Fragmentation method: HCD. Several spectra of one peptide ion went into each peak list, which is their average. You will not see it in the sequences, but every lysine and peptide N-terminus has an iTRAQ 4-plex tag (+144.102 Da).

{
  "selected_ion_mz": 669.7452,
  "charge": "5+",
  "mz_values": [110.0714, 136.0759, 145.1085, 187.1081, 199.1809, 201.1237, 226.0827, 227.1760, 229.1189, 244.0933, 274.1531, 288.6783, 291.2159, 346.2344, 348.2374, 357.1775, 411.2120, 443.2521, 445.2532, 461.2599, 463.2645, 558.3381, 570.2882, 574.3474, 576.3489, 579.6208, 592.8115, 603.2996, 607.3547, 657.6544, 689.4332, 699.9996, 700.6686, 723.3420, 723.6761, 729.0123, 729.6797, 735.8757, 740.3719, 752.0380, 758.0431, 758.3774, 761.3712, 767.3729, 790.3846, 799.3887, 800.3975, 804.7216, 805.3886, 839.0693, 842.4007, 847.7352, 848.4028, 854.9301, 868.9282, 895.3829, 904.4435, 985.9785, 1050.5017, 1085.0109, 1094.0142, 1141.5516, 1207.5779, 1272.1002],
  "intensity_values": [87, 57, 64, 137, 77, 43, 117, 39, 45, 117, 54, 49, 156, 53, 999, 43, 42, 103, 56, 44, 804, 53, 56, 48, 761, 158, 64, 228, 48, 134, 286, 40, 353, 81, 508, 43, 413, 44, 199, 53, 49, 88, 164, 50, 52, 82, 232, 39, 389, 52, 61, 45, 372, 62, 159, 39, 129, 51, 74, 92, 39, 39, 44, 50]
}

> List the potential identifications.
EHTIDGKDATNEHAYESLNELILDGK
Assignment confidence: 0.99

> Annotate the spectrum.
291.2159 y1
348.2374 y2
463.2645 y3
576.3489 y4
288.6783 y4^2+
689.4332 y5
274.1531 b1
411.2120 b2
740.3719 b5
592.8115 b8^2+
735.8757 b11^2+
800.3975 b12^2+
868.9282 b13^2+
579.6208 b13^3+
904.4435 b14^2+
603.2996 b14^3+
985.9785 b15^2+
657.6544 b15^3+
1050.5017 b16^2+
700.6686 b16^3+
1094.0142 b17^2+
729.6797 b17^3+
767.3729 b18^3+
1207.5779 b19^2+
805.3886 b19^3+
1272.1002 b20^2+
848.4028 b20^3+
445.2532 y3-H2O
558.3381 y4-H2O
1085.0109 b17-H2O^2+
1141.5516 b18-H2O^2+
199.1809 int(LI-CO)
201.1237 int(SL)
226.0827 int(NE-H2O)
227.1760 int(LI)
229.1189 int(ID)
244.0933 int(NE)
357.1775 int(LNE)
110.0714 immonium H
136.0759 immonium Y
145.1085 cleaved tag

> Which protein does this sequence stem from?
Acidic leucine-rich nuclear phosphoprotein 32-related protein (PF14_0257, Q8ILI6), residues 15 to 40.

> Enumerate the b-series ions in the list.
b1, b2, b5, b8, b11, b12, b13, b14, b15, b16, b17, b18, b19 and b20.